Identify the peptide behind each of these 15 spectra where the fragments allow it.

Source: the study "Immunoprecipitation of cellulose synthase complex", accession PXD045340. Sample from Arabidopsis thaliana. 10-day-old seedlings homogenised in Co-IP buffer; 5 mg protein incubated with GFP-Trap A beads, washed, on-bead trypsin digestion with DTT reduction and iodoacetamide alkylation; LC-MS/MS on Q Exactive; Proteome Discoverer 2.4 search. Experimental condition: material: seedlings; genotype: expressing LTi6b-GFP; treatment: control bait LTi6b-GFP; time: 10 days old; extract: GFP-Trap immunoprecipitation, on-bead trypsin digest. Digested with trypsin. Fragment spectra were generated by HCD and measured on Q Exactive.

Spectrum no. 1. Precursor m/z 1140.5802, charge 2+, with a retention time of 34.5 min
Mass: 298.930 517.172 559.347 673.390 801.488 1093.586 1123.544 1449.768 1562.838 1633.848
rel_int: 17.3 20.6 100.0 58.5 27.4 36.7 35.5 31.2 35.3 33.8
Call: SNGQM(ox)LAINEIYEKNPTTIK
Confidence in the match: good
Assignments:
559.347,y5
673.390,y6
801.488,y7
1093.586,y9
1449.768,y12
1562.838,y13
1633.848,y14
517.172,b5-NH3

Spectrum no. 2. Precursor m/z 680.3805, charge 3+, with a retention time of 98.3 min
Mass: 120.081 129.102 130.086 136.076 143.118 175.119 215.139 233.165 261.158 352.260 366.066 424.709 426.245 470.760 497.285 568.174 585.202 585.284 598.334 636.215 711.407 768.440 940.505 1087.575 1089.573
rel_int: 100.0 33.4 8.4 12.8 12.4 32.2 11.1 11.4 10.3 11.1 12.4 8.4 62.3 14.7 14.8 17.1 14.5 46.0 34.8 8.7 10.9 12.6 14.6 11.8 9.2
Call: ASGTEKPVVAFIAGLTAPPGR
Confidence in the match: good
Assignments:
175.119,y1
426.245,y4
497.285,y5
598.334,y6
711.407,y7
768.440,y8
940.505,b10
470.760,b10++
1087.575,b11
215.139,internal-LT
233.165,internal-FI-CO
261.158,internal-FI
120.081,F immonium

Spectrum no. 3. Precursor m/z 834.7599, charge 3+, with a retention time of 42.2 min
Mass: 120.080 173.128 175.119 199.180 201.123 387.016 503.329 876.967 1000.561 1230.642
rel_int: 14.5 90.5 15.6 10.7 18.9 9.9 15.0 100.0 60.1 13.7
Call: SIGGSGFGSPPNTLTEPVWDTVKR
Confidence in the match: good
Assignments:
175.119,y1
503.329,y4
1000.561,y8
1230.642,y10
876.967,y15++
201.123,b2
173.128,a2
120.080,F immonium

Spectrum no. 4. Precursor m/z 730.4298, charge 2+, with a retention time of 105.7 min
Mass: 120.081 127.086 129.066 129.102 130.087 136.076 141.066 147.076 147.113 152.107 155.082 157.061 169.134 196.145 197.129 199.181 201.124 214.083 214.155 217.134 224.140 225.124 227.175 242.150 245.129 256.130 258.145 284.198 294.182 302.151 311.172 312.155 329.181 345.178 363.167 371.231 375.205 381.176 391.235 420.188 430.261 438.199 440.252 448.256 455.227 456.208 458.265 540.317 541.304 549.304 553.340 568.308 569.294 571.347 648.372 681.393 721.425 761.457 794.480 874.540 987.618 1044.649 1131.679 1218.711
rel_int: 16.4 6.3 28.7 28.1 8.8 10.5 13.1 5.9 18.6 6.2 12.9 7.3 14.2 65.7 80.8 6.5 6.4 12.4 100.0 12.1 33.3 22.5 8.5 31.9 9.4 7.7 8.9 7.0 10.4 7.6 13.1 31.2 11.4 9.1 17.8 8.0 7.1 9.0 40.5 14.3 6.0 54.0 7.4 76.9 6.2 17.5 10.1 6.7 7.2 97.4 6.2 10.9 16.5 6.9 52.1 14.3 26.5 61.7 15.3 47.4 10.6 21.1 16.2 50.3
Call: QLSSGLLLVTGPFK
Confidence in the match: firm
Assignments:
147.113,y1
294.182,y2
391.235,y3
448.256,y4
549.304,y5
648.372,y6
761.457,y7
874.540,y8
987.618,y9
1044.649,y10
1131.679,y11
1218.711,y12
242.150,b2
329.181,b3
129.102,y1-H2O
130.087,y1-NH3
224.140,b2-H2O
225.124,b2-NH3
311.172,b3-H2O
312.155,b3-NH3
455.227,b5-H2O
456.208,b5-NH3
568.308,b6-H2O
569.294,b6-NH3
681.393,b7-H2O
794.480,b8-H2O
214.155,a2
721.425,p-H2O++
127.086,internal-GP-CO
155.082,internal-GP
199.181,internal-LL-CO
201.124,internal-LS
217.134,internal-PF-CO
227.175,internal-LL
245.129,internal-PF
256.130,internal-TGP
258.145,internal-SGL
284.198,internal-GLL
302.151,internal-GPF
345.178,internal-LSSG
371.231,internal-SGLL
120.081,F immonium

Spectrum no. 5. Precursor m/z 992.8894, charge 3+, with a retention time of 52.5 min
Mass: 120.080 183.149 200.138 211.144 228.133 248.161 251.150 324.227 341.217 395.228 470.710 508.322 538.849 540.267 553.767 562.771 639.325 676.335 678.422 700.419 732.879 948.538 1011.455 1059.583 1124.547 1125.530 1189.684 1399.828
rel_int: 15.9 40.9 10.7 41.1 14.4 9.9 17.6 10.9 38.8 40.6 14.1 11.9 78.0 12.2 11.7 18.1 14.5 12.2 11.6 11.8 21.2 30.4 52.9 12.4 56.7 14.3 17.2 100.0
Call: IHSENSGNTAILNLLPLLQGNVGLIFTK
Confidence in the match: good
Assignments:
248.161,y2
395.228,y3
508.322,y4
678.422,y6
948.538,y9
1189.684,y11
1399.828,y13
700.419,y13++
251.150,b2
470.710,b9++
1011.455,b10
1124.547,b11
562.771,b11++
676.335,b13++
732.879,b14++
1059.583,y10-NH3
553.767,b11-H2O++
183.149,internal-LP-CO
200.138,internal-LN-CO
211.144,internal-LP
228.133,internal-LN
324.227,internal-LLP
341.217,internal-ILN
120.080,F immonium

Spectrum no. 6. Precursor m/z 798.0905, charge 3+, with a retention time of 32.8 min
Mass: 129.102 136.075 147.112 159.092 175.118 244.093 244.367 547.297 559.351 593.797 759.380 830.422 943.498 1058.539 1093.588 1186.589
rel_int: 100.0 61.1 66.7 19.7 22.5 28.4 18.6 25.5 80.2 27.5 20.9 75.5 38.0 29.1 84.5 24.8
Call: KSNGQMLAINEIYEKNPTTIK
Confidence in the match: good
Assignments:
147.112,y1
559.351,y5
1093.588,y9
547.297,y9++
759.380,b7
830.422,b8
943.498,b9
1186.589,b11
593.797,b11++
129.102,y1-H2O
244.093,internal-NE
136.075,Y immonium

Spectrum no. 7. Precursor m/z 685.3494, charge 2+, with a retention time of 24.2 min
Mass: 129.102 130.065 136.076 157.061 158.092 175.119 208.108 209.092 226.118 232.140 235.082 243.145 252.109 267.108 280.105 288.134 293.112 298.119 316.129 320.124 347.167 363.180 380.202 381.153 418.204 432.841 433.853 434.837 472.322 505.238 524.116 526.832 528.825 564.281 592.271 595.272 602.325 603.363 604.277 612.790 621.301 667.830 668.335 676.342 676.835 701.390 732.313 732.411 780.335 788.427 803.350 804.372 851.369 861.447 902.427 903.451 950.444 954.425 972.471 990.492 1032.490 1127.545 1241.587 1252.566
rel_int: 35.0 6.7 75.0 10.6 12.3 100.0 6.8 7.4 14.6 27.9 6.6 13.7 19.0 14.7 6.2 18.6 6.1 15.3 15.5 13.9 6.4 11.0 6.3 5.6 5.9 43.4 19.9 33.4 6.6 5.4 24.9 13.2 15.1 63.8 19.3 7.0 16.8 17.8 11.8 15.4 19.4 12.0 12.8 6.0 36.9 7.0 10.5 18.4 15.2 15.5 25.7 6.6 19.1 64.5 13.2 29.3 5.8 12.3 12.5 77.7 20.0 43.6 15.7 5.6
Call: KNHEEEMLALR
Confidence in the match: firm
Assignments:
175.119,y1
472.322,y4
603.363,y5
732.411,y6
861.447,y7
990.492,y8
1127.545,y9
564.281,y9++
1241.587,y10
621.301,y10++
243.145,b2
380.202,b3
158.092,y1-NH3
972.471,y8-H2O
612.790,y10-NH3++
226.118,b2-NH3
363.180,b3-NH3
676.342,p-H2O++
676.835,p-NH3++
252.109,internal-NH
267.108,internal-HE
381.153,internal-NHE

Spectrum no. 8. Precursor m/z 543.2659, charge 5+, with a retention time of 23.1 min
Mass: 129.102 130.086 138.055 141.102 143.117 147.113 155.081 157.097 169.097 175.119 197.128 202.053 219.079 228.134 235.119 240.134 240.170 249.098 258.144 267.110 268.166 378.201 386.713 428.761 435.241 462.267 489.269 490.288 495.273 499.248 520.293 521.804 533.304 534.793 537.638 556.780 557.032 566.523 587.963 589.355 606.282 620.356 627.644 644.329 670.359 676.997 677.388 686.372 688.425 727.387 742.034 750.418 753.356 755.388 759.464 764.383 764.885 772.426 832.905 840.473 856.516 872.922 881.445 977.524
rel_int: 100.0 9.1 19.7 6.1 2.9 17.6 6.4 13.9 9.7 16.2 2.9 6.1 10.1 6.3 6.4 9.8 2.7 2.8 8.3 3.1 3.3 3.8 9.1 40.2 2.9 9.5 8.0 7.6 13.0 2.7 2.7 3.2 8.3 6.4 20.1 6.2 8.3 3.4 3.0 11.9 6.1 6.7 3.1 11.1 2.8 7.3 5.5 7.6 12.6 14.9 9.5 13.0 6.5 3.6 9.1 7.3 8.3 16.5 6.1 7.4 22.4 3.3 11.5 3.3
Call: GVAM(ox)NPVEHPHGGGNHQHIGHASTVR
Confidence in the match: firm
Assignments:
175.119,y1
462.267,y4
533.304,y5
670.359,y6
727.387,y7
840.473,y8
977.524,y9
489.269,y9++
764.383,y15++
832.905,y16++
881.445,y17++
587.963,y17+++
742.034,y21+++
157.097,b2
228.134,b3
755.388,y15-H2O++
872.922,y17-NH3++
129.102,a2
764.885,y15++ iso1

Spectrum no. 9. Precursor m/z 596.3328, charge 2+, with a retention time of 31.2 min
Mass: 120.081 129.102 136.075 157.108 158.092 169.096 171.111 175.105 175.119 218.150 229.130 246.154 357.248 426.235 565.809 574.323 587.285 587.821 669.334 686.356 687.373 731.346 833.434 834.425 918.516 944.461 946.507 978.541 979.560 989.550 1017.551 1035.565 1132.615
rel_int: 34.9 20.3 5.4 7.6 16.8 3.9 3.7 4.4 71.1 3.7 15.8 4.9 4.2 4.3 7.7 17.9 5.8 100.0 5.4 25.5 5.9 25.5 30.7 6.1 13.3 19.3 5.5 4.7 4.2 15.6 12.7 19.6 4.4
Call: RGTGGSAVFIAR
Confidence in the match: firm
Assignments:
175.119,y1
246.154,y2
978.541,y10
1035.565,y11
587.285,b7
686.356,b8
833.434,b9
946.507,b10
1017.551,b11
157.108,y1-H2O
158.092,y1-NH3
229.130,y2-NH3
669.334,b8-NH3
918.516,a10
989.550,a11
587.821,p-NH3++
171.111,internal-AV
120.081,F immonium

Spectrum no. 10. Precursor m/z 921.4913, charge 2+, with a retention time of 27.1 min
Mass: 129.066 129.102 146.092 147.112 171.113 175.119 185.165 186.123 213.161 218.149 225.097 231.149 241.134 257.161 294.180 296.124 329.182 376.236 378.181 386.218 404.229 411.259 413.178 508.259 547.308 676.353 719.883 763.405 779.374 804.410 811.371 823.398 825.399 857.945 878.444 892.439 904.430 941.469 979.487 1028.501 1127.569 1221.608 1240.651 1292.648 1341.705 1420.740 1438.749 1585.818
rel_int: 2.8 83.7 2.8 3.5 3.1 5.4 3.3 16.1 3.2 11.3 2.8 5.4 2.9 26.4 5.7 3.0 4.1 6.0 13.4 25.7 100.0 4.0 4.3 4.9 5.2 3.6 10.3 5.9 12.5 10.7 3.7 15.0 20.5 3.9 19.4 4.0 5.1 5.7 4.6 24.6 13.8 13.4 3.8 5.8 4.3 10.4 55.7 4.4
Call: AGKFPTLVSHQESLEAK
Confidence in the match: firm
Assignments:
147.112,y1
218.149,y2
547.308,y5
676.353,y6
804.410,y7
941.469,y8
1028.501,y9
1127.569,y10
1240.651,y11
1341.705,y12
1438.749,y13
719.883,y13++
1585.818,y14
129.066,b2
257.161,b3
404.229,b4
129.102,y1-H2O
329.182,y3-H2O
1420.740,y13-H2O
386.218,b4-H2O
376.236,a4
185.165,internal-LV-CO
186.123,internal-GK
213.161,internal-LV
225.097,internal-SH
411.259,internal-PTLV

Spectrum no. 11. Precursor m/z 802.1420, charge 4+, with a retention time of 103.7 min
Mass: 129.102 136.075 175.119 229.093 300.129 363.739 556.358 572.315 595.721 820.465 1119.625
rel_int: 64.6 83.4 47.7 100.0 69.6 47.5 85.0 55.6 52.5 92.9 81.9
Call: NNAIVC(cam)NIGHFDNEIDM(ox)LGLETYPGVKR
Confidence in the match: tentative
Assignments:
175.119,y1
556.358,y5
820.465,y7
229.093,b2
300.129,b3
136.075,Y immonium

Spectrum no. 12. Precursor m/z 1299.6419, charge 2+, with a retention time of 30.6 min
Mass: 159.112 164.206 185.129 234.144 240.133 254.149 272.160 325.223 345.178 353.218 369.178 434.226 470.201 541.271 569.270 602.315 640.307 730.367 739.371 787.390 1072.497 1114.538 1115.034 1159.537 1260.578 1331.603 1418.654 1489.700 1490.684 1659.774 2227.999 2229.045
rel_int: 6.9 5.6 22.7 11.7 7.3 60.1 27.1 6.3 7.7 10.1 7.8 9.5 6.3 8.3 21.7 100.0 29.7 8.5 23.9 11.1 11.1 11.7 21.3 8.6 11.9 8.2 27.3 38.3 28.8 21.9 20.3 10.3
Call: LASVPSGGGGGVAVASATSGGGGGGGAPAAESK
Confidence in the match: good
Assignments:
234.144,y2
434.226,y4
602.315,y6
730.367,y8
787.390,y9
1072.497,y14
1159.537,y15
1260.578,y16
1331.603,y17
1418.654,y18
1489.700,y19
1659.774,y21
1114.538,y29++
185.129,b2
272.160,b3
345.178,y3-H2O
254.149,b3-H2O
353.218,b4-H2O
240.133,internal-APA
369.178,internal-PAAE
1115.034,y29++ iso1

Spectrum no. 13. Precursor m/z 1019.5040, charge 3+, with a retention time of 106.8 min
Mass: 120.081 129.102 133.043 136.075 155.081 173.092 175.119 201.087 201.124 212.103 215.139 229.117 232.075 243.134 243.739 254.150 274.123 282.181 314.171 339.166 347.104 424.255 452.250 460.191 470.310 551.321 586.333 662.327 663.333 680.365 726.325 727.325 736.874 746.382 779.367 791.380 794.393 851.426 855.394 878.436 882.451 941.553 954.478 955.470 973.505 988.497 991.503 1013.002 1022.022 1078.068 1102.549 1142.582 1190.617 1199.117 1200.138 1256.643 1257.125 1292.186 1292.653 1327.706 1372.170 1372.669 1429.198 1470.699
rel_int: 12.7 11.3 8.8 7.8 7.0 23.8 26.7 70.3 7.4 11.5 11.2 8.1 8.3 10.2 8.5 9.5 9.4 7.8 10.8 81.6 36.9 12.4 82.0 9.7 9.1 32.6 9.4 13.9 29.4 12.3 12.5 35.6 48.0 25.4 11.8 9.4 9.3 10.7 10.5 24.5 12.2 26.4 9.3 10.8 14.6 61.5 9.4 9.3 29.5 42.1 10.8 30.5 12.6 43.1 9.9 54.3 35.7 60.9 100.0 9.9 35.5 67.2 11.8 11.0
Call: AELC(cam)ADLELNQVIDRDVENLSGGELQR
Confidence in the match: good
Assignments:
175.119,y1
746.382,y7
973.505,y9
1102.549,y10
736.874,y13++
794.393,y14++
1078.068,y19++
1142.582,y20++
1199.117,y21++
1256.643,y22++
1372.170,y24++
201.087,b2
314.171,b3
1013.002,y18-NH3++
1190.617,y21-NH3++
173.092,a2
347.104,internal-C(cam)AD
133.043,C(cam) immonium
1372.669,y24++ iso1

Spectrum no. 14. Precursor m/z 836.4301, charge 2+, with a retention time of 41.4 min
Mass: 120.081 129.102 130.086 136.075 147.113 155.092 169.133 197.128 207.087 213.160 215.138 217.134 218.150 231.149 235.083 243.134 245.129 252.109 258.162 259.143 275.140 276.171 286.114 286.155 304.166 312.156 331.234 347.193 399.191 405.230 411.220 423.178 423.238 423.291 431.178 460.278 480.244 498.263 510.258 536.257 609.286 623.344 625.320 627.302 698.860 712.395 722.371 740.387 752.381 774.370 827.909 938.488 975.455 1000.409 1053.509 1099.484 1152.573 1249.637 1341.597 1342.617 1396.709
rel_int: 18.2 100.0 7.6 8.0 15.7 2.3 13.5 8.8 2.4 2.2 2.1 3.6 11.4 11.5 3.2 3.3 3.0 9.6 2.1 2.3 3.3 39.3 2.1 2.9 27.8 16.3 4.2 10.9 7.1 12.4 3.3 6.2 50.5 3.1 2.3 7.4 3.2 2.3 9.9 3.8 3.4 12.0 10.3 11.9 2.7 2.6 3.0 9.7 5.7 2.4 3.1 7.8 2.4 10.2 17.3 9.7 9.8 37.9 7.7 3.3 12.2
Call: FKFPVDSVELYAEK
Confidence in the match: good
Assignments:
147.113,y1
347.193,y3
510.258,y4
623.344,y5
752.381,y6
938.488,y8
1053.509,y9
1152.573,y10
1249.637,y11
625.320,y11++
276.171,b2
423.238,b3
411.220,b7++
1396.709,b12
698.860,b12++
129.102,y1-H2O
130.086,y1-NH3
258.162,b2-H2O
259.143,b2-NH3
405.230,b3-H2O
827.909,p-NH3++
169.133,internal-PV-CO
197.128,internal-PV
215.138,internal-EL-CO
217.134,internal-FP-CO
243.134,internal-EL
245.129,internal-FP
312.156,internal-PVD
399.191,internal-PVDS
431.178,internal-DSVE
627.302,internal-PVDSVE
120.081,F immonium
136.075,Y immonium

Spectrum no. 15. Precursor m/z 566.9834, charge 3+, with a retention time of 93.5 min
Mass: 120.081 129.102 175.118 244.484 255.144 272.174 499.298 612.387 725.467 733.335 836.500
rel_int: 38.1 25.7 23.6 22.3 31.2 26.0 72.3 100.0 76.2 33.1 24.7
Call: KC(cam)PFEAIQIINLPR
Confidence in the match: good
Assignments:
175.118,y1
272.174,y2
499.298,y4
612.387,y5
725.467,y6
733.335,b6
255.144,y2-NH3
836.500,y7-NH3
120.081,F immonium